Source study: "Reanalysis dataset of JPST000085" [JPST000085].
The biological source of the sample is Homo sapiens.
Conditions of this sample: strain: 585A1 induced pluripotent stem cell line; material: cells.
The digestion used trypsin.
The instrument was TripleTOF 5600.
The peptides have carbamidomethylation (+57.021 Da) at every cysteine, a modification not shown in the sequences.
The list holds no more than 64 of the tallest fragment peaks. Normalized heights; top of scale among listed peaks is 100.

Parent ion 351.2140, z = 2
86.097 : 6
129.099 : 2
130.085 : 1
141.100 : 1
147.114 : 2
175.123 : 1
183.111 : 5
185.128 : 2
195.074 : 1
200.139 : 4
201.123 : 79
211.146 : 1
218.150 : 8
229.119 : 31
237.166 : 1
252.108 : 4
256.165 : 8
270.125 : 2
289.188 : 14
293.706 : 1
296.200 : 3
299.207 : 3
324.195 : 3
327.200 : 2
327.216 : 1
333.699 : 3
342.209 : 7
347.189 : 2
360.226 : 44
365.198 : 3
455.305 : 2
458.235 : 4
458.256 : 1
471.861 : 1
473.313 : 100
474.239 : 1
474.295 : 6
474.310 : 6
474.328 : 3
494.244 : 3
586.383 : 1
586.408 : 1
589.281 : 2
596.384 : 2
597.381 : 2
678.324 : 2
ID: DLLAAAK, favoured; DIIAAAK, outside chance
Measured neutral mass: 700.413 Da
Assigned peaks for the first candidate:
86.097	imm L/I
130.085	y1-NH3+
147.114	y1+
185.128	internal LA
200.139	y2-H2O+
201.123	a2+
218.150	y2+
229.119	b2+
256.165	internal LAA
289.188	y3+
324.195	b3-H2O+
342.209	b3+
360.226	y4+
473.313	y5+
586.383	y6+